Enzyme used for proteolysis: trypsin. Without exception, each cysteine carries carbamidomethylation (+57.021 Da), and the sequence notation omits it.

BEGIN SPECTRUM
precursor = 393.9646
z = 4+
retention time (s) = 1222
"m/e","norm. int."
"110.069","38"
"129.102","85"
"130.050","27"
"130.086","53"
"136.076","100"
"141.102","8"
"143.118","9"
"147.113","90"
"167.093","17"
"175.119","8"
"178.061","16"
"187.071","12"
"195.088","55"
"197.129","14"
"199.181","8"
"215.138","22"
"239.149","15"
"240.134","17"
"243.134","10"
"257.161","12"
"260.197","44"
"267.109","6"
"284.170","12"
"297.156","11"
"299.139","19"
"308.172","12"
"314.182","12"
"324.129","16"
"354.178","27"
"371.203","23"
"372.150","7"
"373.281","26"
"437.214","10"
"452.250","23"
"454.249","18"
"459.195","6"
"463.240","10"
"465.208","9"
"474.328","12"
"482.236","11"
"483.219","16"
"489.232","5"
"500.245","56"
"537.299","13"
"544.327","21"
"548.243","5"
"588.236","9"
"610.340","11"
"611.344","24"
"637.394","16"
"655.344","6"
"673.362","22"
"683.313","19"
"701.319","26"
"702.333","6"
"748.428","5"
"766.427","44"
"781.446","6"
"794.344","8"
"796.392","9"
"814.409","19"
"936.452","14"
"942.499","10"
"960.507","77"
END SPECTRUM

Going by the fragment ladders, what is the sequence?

Precursor: m/z 393.9646; charge: 4+; neutral mass: 1571.829 Da.

The y ladder begins at 19.018 (water plus a proton) and is read from the C-terminus:
y1 147.113: +128.095 = K
y2 260.197: +113.084 = L/I
y3 373.281: +113.084 = L/I
y4 474.328: +101.047 = T
y5 637.394: +163.066 = Y
y6 766.427: +129.033 = E
y8 960.507: +194.080 = perhaps G + H (order unknown)
Step from the final y ion to the whole peptide (MH+): 612.33 = a gap, left open

Starting from a proton (1.007), the b series reads from the N-terminus:
b2 257.161: +256.154 = perhaps K + Q (order unknown)
b3 314.182: +57.021 = G
b4 371.203: +57.021 = G
b5 500.245: +129.042 = E
b? 936.452: +436.207 = a gap, left open

Joining the ladders at b 500.245 and y 960.507: 113.09 = L/I

So far the sequence reads <gap 256.154>GGEL<gap 194.080>EYTLLK, with masses in place of the unread parts. L = Leu or Ile.

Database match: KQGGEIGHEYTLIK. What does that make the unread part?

KQ weighs 256.154, for the gap of 256.154.
GH weighs 194.080, for the gap of 194.080.
Calculated mass 1571.831 Da; observed 1571.829 Da.

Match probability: 99%
Fragment annotation: [(147.113, "y1"), (260.197, "y2"), (373.281, "y3"), (474.328, "y4"), (637.394, "y5"), (766.427, "y6"), (452.250, "y7(2+)"), (960.507, "y8"), (537.299, "y9(2+)"), (257.161, "b2"), (314.182, "b3"), (371.203, "b4"), (500.245, "b5"), (936.452, "b9"), (129.102, "y1-H2O"), (130.086, "y1-NH3"), (748.428, "y6-H2O"), (942.499, "y8-H2O"), (239.149, "b2-H2O"), (240.134, "b2-NH3"), (297.156, "b3-NH3"), (354.178, "b4-NH3"), (482.236, "b5-H2O"), (483.219, "b5-NH3"), (167.093, "internal-GH-CO"), (187.071, "internal-GE"), (195.088, "internal-GH"), (197.129, "internal-TL-H2O"), (215.138, "internal-TL"), (243.134, "internal-EI"), (267.109, "internal-HE"), (308.172, "internal-IGH"), (324.129, "internal-GHE"), (372.150, "internal-QGGE"), (437.214, "internal-EIGH"), (110.069, "Imm-H"), (136.076, "Imm-Y")]